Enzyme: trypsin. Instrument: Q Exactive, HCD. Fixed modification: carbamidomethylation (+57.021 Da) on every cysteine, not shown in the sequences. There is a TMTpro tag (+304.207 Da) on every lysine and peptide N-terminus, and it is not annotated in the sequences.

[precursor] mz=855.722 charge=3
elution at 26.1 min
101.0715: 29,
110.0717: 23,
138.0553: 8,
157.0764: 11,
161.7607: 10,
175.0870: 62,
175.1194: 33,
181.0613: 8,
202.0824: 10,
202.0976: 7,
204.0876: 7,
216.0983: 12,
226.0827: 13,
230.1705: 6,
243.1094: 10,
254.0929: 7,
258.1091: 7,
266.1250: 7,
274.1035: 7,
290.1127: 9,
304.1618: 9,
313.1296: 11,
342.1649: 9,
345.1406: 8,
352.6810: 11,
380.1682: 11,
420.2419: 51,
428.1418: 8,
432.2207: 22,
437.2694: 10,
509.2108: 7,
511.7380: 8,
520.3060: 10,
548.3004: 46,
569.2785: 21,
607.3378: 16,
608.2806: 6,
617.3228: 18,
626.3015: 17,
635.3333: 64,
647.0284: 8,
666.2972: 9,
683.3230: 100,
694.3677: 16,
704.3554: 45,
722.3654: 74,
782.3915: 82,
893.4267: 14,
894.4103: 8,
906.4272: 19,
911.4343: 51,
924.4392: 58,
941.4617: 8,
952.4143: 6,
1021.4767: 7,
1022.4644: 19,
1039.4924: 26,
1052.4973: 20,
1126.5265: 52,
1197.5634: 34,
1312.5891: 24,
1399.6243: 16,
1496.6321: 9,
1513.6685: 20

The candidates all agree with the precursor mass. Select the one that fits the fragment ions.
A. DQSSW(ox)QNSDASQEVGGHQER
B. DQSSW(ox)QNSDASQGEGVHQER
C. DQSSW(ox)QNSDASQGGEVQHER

Option: A; peptide: DQSSW(ox)QNSDASQEVGGHQER. Compare the matched b and y ions: 21 for A, 17 for B and 16 for C.

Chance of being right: 90%
Marked peaks: 175.1194 y1+, 304.1618 y2+, 432.2207 y3+, 569.2785 y4+, 626.3015 y5+, 683.3230 y6+, 342.1649 y6++, 782.3915 y7+, 911.4343 y8+, 1039.4924 y9+, 1126.5265 y10+, 1197.5634 y11+, 1312.5891 y12+, 1399.6243 y13+, 1513.6685 y14+, 420.2419 b1+, 548.3004 b2+, 635.3333 b3+, 722.3654 b4+, 924.4392 b5+, 1052.4973 b6+, 666.2972 y6-NH3+, 893.4267 y8-H2O+, 894.4103 y8-NH3+, 1021.4767 y9-H2O+, 1022.4644 y9-NH3+, 511.7380 y9-NH3++, 1496.6321 y14-NH3+, 617.3228 b3-H2O+, 704.3554 b4-H2O+, 906.4272 b5-H2O+, 520.3060 a2+, 607.3378 a3+, 694.3677 a4+, 202.0824 internal-NS, 216.0983 internal-QS, 243.1094 internal-QN, 258.1091 internal-QE, 266.1250 internal-HQ, 274.1035 internal-SDA, 290.1127 internal-SW(ox), 345.1406 internal-SQE, 380.1682 internal-GGHQ, 101.0715 Imm-Q, 110.0717 Imm-H